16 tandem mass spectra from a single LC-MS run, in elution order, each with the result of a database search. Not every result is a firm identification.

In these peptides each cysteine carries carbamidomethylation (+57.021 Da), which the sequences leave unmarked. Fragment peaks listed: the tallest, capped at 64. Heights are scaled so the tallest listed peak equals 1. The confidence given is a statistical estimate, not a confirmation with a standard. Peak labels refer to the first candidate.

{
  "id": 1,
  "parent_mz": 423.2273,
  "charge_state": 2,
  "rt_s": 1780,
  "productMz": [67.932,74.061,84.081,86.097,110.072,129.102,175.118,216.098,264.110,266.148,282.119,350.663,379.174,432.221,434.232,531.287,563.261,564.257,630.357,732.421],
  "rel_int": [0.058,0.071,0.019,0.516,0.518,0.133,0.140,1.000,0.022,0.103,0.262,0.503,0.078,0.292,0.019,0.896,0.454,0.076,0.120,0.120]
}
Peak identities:
  175.118 y1
  434.232 y4
  531.287 y5
  266.148 y5(2+)
  630.357 y6
  216.098 b2
  74.061 a1
Candidate: TNVPASTR, 85%

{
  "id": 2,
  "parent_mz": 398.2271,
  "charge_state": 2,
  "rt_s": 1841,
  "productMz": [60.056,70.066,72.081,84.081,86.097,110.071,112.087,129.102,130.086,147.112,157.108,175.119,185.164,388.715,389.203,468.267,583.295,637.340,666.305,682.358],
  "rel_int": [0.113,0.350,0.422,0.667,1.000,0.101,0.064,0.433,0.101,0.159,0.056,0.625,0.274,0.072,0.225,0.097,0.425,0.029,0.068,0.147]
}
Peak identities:
  175.119 y1
  468.267 y4
  583.295 y5
  682.358 y6
  157.108 y1-H2O
  185.164 a2
  72.081 imm. V
  86.097 imm. L/I
  110.071 imm. H
  112.087 imm. R-NH3
Candidate: IVDGHVR, 90%

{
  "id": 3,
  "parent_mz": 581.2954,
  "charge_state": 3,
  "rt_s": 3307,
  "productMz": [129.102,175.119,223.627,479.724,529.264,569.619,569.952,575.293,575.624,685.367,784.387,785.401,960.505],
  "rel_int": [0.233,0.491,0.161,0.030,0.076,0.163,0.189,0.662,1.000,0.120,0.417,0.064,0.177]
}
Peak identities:
  175.119 y1
  223.627 y3(2+)
  479.724 y7(2+)
  529.264 y8(2+)
  685.367 b6
  784.387 b13(2+)
  575.293 precursor-H2O(3+)
  575.624 precursor-NH3(3+)
Candidate: QALRSEVPHYDRDR, 90%

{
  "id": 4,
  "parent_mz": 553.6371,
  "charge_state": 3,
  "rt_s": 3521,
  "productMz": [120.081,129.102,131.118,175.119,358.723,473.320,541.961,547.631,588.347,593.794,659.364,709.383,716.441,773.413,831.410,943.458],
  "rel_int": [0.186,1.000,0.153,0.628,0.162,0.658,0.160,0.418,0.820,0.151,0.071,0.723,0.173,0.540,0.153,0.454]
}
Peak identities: no ion series assigned
Candidate: unidentified

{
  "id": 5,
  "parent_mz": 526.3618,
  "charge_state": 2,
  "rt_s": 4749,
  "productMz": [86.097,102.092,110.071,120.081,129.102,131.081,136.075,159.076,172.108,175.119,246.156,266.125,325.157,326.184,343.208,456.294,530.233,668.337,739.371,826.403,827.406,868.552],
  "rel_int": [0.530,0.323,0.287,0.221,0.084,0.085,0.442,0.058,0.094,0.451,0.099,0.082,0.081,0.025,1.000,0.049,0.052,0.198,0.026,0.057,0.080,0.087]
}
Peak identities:
  175.119 y1
  246.156 y2
  343.208 y3
  456.294 y4
  326.184 y3-NH3
  86.097 imm. L/I
Candidate: IVRKVLPAR, 55%

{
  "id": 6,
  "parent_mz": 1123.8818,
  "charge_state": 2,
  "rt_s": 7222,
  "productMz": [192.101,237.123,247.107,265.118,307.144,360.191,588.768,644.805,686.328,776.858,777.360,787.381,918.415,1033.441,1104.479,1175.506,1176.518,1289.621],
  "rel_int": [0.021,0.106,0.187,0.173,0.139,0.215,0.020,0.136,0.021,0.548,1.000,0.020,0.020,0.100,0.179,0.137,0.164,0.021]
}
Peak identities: no ion series assigned
Candidate: no confident match

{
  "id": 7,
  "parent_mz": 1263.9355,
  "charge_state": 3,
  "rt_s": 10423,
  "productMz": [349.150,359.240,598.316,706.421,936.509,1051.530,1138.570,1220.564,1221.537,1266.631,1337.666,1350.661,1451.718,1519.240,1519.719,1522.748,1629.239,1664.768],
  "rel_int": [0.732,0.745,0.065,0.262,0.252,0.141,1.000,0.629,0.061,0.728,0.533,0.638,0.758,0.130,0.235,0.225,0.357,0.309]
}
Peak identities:
  359.240 y3
  706.421 y6
  936.509 y8
  1051.530 y9
  1138.570 y10
  1266.631 y11
  1337.666 y12
  1451.718 y13
  1522.748 y14
  1220.564 y22(2+)
  1519.240 y28(2+)
  1629.239 y30(2+)
  1664.768 y31(2+)
  349.150 b3
  1350.661 b13
Candidate: GQYIAGYSEGKPVPGYLEEDNANAQSDTETFVALR, 90%

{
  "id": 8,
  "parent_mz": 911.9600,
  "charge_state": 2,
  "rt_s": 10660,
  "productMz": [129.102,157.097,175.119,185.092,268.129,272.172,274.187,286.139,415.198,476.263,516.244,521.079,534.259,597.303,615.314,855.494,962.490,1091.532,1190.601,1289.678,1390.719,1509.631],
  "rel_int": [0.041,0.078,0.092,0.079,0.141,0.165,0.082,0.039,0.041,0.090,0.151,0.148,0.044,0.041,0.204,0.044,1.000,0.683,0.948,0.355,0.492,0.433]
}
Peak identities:
  175.119 y1
  274.187 y2
  962.490 y8
  1091.532 y9
  1190.601 y10
  1289.678 y11
  1390.719 y12
  185.092 b2
  286.139 b3
  534.259 b5
  268.129 b3-H2O
  415.198 b4-H2O
  516.244 b5-H2O
  615.314 b6-H2O
  157.097 a2
Candidate: SPTFTVVEPYEIGEVR, 95%

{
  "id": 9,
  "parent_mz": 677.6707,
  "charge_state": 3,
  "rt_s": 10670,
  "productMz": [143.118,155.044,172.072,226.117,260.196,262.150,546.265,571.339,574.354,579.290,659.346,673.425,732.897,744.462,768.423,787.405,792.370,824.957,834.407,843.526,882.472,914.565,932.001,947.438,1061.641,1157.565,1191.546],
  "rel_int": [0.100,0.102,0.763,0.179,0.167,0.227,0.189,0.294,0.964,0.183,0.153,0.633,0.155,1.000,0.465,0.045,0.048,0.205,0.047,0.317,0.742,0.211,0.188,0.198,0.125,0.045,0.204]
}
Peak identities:
  546.265 y5
  659.346 y6
  787.405 y7
  947.438 y8
  1157.565 y10
  579.290 y10(2+)
Candidate: QLMIEASTPLCQLQDAGR, 90%

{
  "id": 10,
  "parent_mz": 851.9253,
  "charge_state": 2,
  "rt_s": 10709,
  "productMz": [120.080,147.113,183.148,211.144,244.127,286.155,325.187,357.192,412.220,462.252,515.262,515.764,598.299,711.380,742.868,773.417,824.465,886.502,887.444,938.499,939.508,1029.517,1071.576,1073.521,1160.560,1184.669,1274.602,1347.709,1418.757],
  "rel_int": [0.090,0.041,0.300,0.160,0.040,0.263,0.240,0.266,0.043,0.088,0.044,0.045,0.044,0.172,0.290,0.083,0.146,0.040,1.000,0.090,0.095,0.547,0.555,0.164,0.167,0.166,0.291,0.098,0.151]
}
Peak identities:
  147.113 y1
  462.252 y4
  887.444 y8
  1073.521 y9
  1160.560 y10
  1274.602 y11
  742.868 y13(2+)
  244.127 y2-H2O
  325.187 int. PLN
  412.220 int. PLNS
  120.080 imm. F
Candidate: FAPLNSWPDNVSLDK, 99%
Likely co-fragmented peptide: HLAEFLIGGVAGQDLPQSEGADVVK [z=3] - b5 598.299, b6 711.380, b7 824.465, y10 1029.517

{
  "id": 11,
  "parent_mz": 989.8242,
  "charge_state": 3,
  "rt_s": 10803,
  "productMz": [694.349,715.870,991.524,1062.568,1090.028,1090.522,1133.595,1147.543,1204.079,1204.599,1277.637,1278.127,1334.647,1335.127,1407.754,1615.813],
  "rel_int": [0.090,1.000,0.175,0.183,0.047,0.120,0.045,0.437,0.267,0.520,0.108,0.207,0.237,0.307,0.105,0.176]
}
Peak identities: no ion series assigned
Candidate: no peptide assigned

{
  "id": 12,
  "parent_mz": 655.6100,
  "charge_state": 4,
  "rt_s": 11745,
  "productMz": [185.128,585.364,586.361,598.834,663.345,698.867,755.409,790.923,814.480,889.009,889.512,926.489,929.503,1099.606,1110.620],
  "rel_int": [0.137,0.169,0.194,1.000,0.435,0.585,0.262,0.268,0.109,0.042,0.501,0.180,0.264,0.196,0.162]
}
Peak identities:
  663.345 y12(2+)
  698.867 y13(2+)
  755.409 y14(2+)
  790.923 y15(2+)
  926.489 b8
  1110.620 b10
  185.128 int. LA
Candidate: SEPRLETLLALAAENRVPVGQAER, 60%

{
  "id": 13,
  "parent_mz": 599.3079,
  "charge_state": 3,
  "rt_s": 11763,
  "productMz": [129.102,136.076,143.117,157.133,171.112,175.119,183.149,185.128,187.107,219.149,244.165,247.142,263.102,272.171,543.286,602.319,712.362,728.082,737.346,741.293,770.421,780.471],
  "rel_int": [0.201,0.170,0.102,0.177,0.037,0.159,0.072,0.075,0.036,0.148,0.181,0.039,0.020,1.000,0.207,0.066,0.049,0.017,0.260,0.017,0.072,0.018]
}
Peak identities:
  244.165 y2
  187.107 y3(2+)
  737.346 y7
  185.128 b2
  129.102 y1-H2O
  157.133 a2
  136.076 imm. Y
Candidate: AIIDSVVFDVGSGYEPK, 90%

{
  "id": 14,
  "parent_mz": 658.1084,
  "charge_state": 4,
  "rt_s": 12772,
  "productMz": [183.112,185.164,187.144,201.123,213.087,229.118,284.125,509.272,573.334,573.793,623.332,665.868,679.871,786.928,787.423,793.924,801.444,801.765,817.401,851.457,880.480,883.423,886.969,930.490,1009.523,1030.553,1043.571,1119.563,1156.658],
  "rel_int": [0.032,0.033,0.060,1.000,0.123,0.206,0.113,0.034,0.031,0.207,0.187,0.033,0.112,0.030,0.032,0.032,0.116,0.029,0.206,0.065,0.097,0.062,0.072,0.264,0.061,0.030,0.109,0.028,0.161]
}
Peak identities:
  573.334 y5
  817.401 y7
  930.490 y8
  1043.571 y9
  1156.658 y10
  229.118 b2
  793.924 b13(2+)
  880.480 y15-H2O(2+)
  201.123 a2
Candidate: DLEQLRPQAWHVLILDEAQNIK, 65% / DLEHLRSVHWSLLILDEAQNIK, 25%
Another sequence also explains some of the peaks.

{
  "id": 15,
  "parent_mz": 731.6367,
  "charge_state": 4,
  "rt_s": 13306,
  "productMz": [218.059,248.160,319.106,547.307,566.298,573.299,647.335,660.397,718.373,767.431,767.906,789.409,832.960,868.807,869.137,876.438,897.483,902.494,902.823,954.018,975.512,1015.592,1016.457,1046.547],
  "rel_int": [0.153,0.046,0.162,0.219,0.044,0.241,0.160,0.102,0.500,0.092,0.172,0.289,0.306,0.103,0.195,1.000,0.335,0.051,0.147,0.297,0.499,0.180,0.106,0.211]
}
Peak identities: no ion series assigned
Candidate: no peptide assigned

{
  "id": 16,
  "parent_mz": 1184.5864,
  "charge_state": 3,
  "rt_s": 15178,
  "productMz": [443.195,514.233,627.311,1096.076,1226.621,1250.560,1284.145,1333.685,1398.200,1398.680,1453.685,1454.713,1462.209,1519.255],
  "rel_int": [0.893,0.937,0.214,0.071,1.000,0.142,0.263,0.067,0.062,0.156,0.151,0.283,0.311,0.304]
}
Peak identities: no ion series assigned
Candidate: none found

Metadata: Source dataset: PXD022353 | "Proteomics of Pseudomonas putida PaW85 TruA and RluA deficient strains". The sample is from Pseudomonas putida KT2440. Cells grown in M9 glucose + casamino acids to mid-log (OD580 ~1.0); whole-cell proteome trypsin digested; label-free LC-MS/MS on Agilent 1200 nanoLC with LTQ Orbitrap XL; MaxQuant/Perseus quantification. Sample conditions: strain: PaW85 (KT2440 isogenic); material: whole cells; genotype: truA deletion; medium: M9 glucose + casamino acids; time: mid-log phase. enzyme=trypsin. Run on LTQ Orbitrap XL.